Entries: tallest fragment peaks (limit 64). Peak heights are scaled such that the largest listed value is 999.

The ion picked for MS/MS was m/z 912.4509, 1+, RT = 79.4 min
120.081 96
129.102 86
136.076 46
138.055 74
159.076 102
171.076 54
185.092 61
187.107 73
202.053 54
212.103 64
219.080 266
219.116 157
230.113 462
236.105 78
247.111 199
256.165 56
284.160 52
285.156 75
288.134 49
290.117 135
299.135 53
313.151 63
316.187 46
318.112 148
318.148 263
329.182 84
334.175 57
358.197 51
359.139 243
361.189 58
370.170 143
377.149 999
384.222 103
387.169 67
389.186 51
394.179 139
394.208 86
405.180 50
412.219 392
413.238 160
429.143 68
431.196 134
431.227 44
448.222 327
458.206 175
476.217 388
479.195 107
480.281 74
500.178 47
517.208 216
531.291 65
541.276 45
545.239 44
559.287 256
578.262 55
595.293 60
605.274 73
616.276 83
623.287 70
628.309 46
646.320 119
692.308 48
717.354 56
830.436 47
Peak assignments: b4 377.149, b3 230.113, b5-CH4SO 412.219, b5 476.217, a5 448.222, int. AM(+15.99)V 318.148, b6-CH4SO 559.287, b4-H2O 359.139, b5-H2O 458.206, int. M(+15.99)VF 394.179, int. AAM(+15.99) 290.117, b7-CH4SO 646.320, b2 159.076, Imm-F 120.081, b6-H2O 605.274, b6 623.287, b4-CH4SO 313.151, a6 595.293, int. VFS 334.175, b8-CH4SO 717.354, int. AAM(+15.99)V 389.186, b7-H2O 692.308
Candidates:
- SAAM(+15.99)VFSAL (firm, 99%)
Precursor error: +1.5 ppm | Backbone bonds with an ion: 5 of 8 | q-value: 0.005 | Protein's organism: Homo sapiens | Precursor neutral mass: 911.444 Da

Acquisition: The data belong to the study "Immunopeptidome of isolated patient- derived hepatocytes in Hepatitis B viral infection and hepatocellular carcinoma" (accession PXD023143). Sample source (organism): Homo sapiens. The workflow contained no protease digestion step. The measurements used Orbitrap Fusion Lumos as the mass spectrometer and HCD for fragmentation.